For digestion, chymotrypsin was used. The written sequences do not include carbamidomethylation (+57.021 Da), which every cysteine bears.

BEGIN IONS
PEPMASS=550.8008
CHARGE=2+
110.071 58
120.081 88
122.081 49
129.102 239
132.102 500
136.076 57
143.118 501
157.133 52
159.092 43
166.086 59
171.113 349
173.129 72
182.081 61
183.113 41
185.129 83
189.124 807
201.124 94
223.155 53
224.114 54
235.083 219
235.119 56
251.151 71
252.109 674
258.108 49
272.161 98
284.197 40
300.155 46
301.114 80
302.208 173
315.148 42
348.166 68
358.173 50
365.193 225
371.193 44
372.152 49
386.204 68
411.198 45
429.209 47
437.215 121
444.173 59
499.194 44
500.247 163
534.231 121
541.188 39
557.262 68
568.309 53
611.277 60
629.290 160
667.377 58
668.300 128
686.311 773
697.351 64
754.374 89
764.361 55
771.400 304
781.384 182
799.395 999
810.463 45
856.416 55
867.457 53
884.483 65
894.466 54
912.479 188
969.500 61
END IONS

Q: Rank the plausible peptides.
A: KNDAAEGILGL, 0.99

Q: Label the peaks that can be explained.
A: 132.102 (y_1) | 189.124 (y_2) | 302.208 (y_3) | 358.173 (b_3) | 429.209 (b_4) | 500.247 (b_5) | 629.290 (b_6) | 315.148 (b_6(2+)) | 686.311 (b_7) | 799.395 (b_8) | 912.479 (b_9) | 969.500 (b_10) | 171.113 (y_2-H2O) | 284.197 (y_3-H2O) | 411.198 (b_4-H2O) | 611.277 (b_6-H2O) | 668.300 (b_7-H2O) | 781.384 (b_8-H2O) | 894.466 (b_9-H2O) | 771.400 (a_8) | 884.483 (a_9) | 258.108 (internal-DAA) | 300.155 (internal-EGI) | 301.114 (internal-NDA) | 371.193 (internal-AEGI) | 372.152 (internal-NDAA)